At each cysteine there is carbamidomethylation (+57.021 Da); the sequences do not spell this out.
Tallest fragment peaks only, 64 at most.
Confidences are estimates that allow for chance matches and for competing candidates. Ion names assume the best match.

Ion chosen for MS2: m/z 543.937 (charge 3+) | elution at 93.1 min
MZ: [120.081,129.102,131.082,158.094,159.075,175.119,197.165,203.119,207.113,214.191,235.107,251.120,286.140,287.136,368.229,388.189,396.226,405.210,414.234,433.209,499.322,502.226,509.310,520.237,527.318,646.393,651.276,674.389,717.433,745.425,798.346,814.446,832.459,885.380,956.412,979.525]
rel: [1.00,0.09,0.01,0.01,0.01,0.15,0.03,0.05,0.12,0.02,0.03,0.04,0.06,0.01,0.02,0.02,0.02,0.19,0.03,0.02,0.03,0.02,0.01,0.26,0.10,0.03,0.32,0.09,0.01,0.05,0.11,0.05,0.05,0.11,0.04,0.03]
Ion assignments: imm. F = 120.08, internal AS-CO = 131.08, y1-NH3+ = 158.09, internal AS = 159.08, y1+ = 175.12, internal SF-CO = 207.11, a2+ = 214.19, internal SF = 235.11, internal IGD = 286.14, y2-NH3+ = 287.14, b4-H2O+ = 396.23, y3+ = 405.21, b4+ = 414.23, internal GDLF = 433.21, a5+ = 499.32, y4-H2O+ = 502.23, b5-H2O+ = 509.31, y4+ = 520.24, b5+ = 527.32, a6+ = 646.39, y5+ = 651.28, b6+ = 674.39, a7+ = 717.43, b7+ = 745.43, y6+ = 798.35, b8-H2O+ = 814.45, b8+ = 832.46, y7+ = 885.38, y8+ = 956.41, b9+ = 979.53
ID: KIGDLFASFMDTER (high, 99%)
Calculated monoisotopic mass: 1628.7868 Da
Share of listed intensity explained: 92%
Bond coverage: 9 of 13
Measured neutral mass: 1628.789 Da
Stretches of unproven order: K1-D4, T12-E13

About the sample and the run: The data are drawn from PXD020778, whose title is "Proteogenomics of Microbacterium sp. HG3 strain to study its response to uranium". The sample was obtained from Microbacterium sp. Sample conditions: strain: HG3. The peptides come from proteins digested with trypsin. Which instrument? Q Exactive HF.